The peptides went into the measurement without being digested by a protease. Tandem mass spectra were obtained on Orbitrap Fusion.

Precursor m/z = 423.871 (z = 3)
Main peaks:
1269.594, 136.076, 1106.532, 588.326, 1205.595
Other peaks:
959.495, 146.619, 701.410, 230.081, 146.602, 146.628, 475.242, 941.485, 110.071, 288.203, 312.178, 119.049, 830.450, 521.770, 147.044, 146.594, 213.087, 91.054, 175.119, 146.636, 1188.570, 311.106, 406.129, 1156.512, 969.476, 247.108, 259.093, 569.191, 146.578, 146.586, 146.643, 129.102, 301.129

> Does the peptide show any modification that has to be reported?
Yes (oxidation on M2).

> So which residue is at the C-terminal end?
L/I = leucine or isoleucine.

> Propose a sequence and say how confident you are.
1) YM[Oxidation]EEIYHRI, confident, 99%

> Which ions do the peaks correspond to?
288.203 -> y2; 588.326 -> y4; 701.410 -> y5; 830.450 -> y6; 959.495 -> y7; 1106.532 -> y8; 311.106 -> b2; 569.191 -> b4; 941.485 -> y7-H2O; 247.108 -> b2-CH4SO; 1269.594 -> p; 406.129 -> int(M[Oxidation]EE); 110.071 -> imm H; 136.076 -> imm Y

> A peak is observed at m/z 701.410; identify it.
The peak at m/z 701.410 is assigned to y5, which represents the last 5 residues (IYHRI), charge 1+.

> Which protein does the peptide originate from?
Squalene synthase (FDFT1, P37268), residues 341 to 349.

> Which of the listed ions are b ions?
b2 and b4.